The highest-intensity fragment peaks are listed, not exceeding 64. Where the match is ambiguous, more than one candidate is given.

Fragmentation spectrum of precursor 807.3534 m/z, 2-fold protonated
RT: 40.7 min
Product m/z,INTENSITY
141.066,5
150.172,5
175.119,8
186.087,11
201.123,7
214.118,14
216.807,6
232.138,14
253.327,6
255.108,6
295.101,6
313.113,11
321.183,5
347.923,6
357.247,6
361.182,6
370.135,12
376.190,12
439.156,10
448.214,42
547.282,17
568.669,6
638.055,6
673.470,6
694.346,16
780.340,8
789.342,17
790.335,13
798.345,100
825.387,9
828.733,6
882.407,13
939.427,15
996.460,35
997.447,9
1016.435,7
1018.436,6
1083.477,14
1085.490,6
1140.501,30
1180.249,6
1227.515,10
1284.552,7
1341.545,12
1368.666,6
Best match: QGSGGSGSGGGMFVSEGR
Conf.: 99%
Alternative assignments: none found
Molecular formula: C63H100N22O26S | Error: +1.4 ppm | Explained intensity: 65% | Protein match: C3H1-type domain-containing protein (MARPO_0031s0160, A0A2R6X7V9) | Organism: Marchantia polymorpha | Observed mass: 1612.692 Da | Order not fixed by the main ion series: Q1-G2, S3-G4
Ions assigned: 175.119: y1; 186.087: b2; 232.138: y2; 255.108: b3-H2O; 313.113: b4-NH3; 361.182: y3; 370.135: b5-NH3; 448.214: y4; 547.282: y5; 694.346: y6; 798.345: p-H2O++; 825.387: y7; 882.407: y8; 939.427: y9; 996.460: y10; 1083.477: y11; 1140.501: y12; 1227.515: y13; 1284.552: y14

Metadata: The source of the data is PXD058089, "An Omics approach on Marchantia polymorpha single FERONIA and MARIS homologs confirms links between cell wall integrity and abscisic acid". The specimen is from Marchantia polymorpha. Experimental condition: run type: fraction series; material: thallus with rhizoids; pooled conditions: Tak-1, Tak-2, Mpfer-1, Mpmri-1; extract: strong cation exchange fractionation; fraction: SCX fraction 5. For digestion, trypsin was used. Measured on Q Exactive Plus (HCD).